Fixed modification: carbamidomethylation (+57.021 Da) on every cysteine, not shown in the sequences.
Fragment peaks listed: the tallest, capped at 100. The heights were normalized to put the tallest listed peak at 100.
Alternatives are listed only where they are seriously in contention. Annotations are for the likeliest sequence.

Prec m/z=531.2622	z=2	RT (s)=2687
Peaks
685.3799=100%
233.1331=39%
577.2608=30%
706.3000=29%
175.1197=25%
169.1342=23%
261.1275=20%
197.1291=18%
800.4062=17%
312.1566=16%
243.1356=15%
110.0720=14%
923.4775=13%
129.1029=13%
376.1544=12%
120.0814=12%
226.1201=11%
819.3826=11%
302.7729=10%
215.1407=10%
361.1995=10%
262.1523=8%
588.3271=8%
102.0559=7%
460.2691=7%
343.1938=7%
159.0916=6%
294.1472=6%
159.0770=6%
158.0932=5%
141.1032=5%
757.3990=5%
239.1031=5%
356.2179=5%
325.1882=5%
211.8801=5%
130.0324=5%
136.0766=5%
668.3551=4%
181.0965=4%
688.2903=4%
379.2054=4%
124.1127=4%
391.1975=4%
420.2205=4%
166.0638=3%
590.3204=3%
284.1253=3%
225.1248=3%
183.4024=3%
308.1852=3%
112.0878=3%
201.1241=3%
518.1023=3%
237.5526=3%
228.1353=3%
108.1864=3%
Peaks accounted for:
- 175.1197: y1 +R
- 262.1523: y2 +S
- 391.1975: y3 +E
- 577.2608: y5 +GE
- 706.3000: y6 +E
- 819.3826: y7 +L
- 243.1356: b2 +EL
- 356.2179: b3 +L
- 158.0932: y1-NH3
- 688.2903: y6-H2O
- 225.1248: b2-H2O
- 102.0559: a1
- 215.1407: a2
- 112.0878: immonium R-NH3
Potential peptides:
#1 ELLEGEESR 0.99
Monoisotopic mass: 1060.5037 Da | Mass error: +5.8 ppm | Share of listed intensity explained: 26% | Bond coverage: 6 of 8 | Source protein: Keratin, type II cytoskeletal 1b (Krt77, Q6IG01) | Protein's organism: Rattus norvegicus | Stretches of unproven order: E1-L2, G5-E6
Probably mixed in: M[+15.9949]LDPQVWR [z=2] - b2 261.1275, y2 361.1995, b3 376.1544, y3 460.2691, y4 588.3271, y5 685.3799, y6 800.4062

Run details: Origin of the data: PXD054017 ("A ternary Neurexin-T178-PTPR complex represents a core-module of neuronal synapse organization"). Organisms in this study: Mus musculus and Rattus norvegicus. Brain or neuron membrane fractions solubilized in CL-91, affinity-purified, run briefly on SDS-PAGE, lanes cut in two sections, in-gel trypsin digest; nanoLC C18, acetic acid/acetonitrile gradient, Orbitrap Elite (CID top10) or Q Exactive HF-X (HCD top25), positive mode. Digestion protease: trypsin. Ions fragmented via HCD.